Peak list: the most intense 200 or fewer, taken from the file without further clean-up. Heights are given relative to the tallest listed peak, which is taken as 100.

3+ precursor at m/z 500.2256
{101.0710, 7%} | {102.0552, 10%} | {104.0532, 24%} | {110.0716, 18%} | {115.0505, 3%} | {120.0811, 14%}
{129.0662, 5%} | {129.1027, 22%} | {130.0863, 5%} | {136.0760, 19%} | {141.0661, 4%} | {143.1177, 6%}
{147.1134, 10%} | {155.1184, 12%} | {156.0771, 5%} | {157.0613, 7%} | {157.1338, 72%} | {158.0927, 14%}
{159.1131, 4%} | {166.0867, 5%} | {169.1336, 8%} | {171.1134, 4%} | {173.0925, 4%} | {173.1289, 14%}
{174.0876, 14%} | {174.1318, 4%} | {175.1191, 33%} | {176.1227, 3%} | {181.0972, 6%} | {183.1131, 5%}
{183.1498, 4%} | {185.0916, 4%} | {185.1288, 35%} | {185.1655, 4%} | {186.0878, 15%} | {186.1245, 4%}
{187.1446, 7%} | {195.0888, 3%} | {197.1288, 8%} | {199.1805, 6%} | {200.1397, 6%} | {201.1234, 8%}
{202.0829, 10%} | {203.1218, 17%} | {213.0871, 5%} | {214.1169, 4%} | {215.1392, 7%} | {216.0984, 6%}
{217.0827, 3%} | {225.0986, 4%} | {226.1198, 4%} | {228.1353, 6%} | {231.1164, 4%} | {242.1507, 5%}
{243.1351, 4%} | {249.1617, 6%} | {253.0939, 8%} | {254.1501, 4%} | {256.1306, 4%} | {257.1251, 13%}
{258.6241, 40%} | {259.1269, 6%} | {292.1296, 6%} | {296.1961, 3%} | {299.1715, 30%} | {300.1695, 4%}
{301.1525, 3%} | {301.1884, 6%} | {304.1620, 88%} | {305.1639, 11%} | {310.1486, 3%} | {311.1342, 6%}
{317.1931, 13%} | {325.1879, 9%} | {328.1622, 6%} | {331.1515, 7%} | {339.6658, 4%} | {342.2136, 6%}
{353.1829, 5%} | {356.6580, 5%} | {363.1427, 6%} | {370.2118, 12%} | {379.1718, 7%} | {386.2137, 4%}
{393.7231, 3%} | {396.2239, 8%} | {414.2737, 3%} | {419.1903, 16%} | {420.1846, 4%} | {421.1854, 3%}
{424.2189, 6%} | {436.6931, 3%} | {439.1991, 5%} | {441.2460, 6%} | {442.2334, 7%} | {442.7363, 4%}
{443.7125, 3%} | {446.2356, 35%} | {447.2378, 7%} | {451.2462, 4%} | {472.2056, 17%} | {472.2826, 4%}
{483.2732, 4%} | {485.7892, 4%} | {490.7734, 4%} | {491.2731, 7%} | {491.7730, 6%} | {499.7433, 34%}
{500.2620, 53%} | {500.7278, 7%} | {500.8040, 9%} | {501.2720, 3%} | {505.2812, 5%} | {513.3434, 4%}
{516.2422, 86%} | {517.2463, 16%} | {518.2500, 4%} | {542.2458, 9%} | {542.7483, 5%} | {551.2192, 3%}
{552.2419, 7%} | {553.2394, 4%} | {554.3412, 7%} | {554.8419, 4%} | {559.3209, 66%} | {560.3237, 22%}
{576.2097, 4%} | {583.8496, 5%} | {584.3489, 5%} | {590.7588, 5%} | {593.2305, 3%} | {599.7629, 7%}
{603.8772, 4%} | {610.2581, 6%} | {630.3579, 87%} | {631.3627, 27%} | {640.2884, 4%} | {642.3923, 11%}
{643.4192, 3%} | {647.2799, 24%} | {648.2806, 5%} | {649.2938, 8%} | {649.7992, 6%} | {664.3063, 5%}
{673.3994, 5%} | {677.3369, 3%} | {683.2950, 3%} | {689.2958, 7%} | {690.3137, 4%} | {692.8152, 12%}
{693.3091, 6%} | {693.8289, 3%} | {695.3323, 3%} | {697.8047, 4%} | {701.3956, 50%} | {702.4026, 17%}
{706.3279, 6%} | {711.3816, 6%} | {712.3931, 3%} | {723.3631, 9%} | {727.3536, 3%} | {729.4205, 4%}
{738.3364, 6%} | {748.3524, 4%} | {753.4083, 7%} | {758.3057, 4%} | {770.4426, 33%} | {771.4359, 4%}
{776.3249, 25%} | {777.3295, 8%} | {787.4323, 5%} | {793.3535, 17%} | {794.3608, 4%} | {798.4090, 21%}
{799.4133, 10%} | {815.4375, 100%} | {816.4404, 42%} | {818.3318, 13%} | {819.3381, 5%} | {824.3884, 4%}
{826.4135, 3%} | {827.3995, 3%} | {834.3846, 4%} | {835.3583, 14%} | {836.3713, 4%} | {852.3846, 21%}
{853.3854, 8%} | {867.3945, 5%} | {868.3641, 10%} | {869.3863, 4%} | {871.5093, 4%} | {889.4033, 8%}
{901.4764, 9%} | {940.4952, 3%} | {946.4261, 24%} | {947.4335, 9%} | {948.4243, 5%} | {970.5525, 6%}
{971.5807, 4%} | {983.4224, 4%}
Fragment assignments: 304.1620 -> y2, 516.2422 -> y4, 258.6241 -> y4++, 175.1191 -> y1, 776.3249 -> y6, 647.2799 -> y5, 946.4261 -> y8, 104.0532 -> imm M, 852.3846 -> b8, 110.0716 -> imm H, 517.2463 -> y4 M+1, 419.1903 -> y3, 174.0876 -> a2, 158.0927 -> y1-NH3, 835.3583 -> b8-NH3, 692.8152 -> y12++, 305.1639 -> y2 M+1, 202.0829 -> b2, 102.0552 -> imm E, 947.4335 -> y8 M+1, 542.2458 -> y9++, 777.3295 -> y6 M+1, 649.2938 -> y11++, 853.3854 -> b8 M+1, 889.4033 -> y7, 599.7629 -> y10++, 610.2581 -> b6, 259.1269 -> y4++ M+1, 706.3279 -> b7-NH3, 649.7992 -> y11++ M+1, 542.7483 -> y9++ M+1, 590.7588 -> y10-H2O++, 648.2806 -> y5 M+1, 518.2500 -> y4 M+2, 834.3846 -> b8-H2O, 758.3057 -> y6-H2O, 983.4224 -> b9, 640.2884 -> y11-H2O++, 824.3884 -> a8, 301.1525 -> b3, 593.2305 -> b6-NH3, 176.1227 -> y1 M+1, 436.6931 -> y7-NH3++
Match: NSVDHGIEMPDER, 0.99
PTMs: none
Chemical formula: C60H95N19O24S
Bonds covered: 12 of 12
Protein: Chemotaxis protein CheA (VC_2063, Q9KQD7)
Likely co-fragmented peptide: VMQEVLGPK, charge 2, m/z 500.78; its peaks: 147.1134 -> y1, 231.1164 -> b2, 301.1884 -> y3, 414.2737 -> y4, 513.3434 -> y5, 770.4426 -> y7, 901.4764 -> y8

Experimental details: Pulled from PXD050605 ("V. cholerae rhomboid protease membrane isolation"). Sample source (organism): Vibrio cholerae O1 biovar El Tor str. N16961. Experimental condition: strain: N16961; material: membrane fraction; fraction: gel band 10. The protein sample was treated with trypsin for digestion. Measurements were performed with Orbitrap Fusion Lumos as the instrument.